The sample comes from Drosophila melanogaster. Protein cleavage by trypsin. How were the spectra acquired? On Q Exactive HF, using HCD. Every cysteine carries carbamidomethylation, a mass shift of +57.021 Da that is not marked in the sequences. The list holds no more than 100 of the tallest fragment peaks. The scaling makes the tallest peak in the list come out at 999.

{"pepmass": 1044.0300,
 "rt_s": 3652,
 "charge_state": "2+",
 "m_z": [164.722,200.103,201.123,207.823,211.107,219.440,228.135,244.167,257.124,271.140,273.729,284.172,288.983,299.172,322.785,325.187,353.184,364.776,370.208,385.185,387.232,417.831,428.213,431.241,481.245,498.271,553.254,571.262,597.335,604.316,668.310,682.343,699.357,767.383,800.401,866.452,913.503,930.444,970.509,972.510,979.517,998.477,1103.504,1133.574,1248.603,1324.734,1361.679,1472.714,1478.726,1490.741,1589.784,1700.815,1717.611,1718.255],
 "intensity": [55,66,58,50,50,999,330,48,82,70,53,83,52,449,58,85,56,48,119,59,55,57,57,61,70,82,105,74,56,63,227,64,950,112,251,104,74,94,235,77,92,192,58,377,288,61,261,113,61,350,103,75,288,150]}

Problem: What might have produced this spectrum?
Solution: {"LNAAQVELDYGLTPGNFHK": "confident"}

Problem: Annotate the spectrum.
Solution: AQ internal (200.103), b2-NH3 (211.107), b2 (228.135), NAA internal (257.124), AAQ internal (271.140), y2 (284.172), b3 (299.172), b4-NH3 (353.184), b4 (370.208), NAAQ internal (385.185), AQVE internal (428.213), y3 (431.241), b5-NH3 (481.245), b5 (498.271), PGNFH internal (553.254), b6 (597.335), y6 (699.357), y7 (800.401), y9 (970.509), y10 (1133.574), y11 (1248.603), y12 (1361.679), y13-H2O (1472.714), y13 (1490.741), y14 (1589.784), y15-NH3 (1700.815)

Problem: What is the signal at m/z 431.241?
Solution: Identity of m/z 431.241: y3 - the last 3 residues (FHK), charge 1+.

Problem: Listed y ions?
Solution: y2, y3, y6, y7, y9, y10, y11, y12, y13 and y14.